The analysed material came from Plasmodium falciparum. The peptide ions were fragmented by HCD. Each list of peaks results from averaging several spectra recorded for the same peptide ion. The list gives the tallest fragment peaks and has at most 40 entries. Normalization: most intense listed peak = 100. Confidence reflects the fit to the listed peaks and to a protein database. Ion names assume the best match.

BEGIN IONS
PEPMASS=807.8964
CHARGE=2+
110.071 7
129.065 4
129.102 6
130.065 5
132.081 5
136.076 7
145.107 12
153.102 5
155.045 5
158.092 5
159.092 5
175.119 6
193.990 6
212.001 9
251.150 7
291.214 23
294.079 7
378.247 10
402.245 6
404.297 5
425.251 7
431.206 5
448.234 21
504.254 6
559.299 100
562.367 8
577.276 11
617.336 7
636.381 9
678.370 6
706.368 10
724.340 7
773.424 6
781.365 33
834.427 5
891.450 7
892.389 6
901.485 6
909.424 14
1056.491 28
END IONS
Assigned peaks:
145.107: tag ion
158.092: y1-NH3
159.092: Imm-W
175.119: y1
431.206: y3-NH3
448.234: y3
559.299: b3
577.276: y4
678.370: a4
706.368: b4
724.340: y5
781.365: y6
834.427: b5
891.450: b6
892.389: y7-NH3
909.424: y7
1056.491: y8
Ranked matches:
#1 (itraq4)-LWDFQGFEC(cam)IR (99%)
Elemental formula: C72[13C]3H107N18[15N]O19S | Calculated mass: 1613.7782 Da | Bonds covered: 7 of 10 | Order not shown by the fragments: L1-D3, C9-I10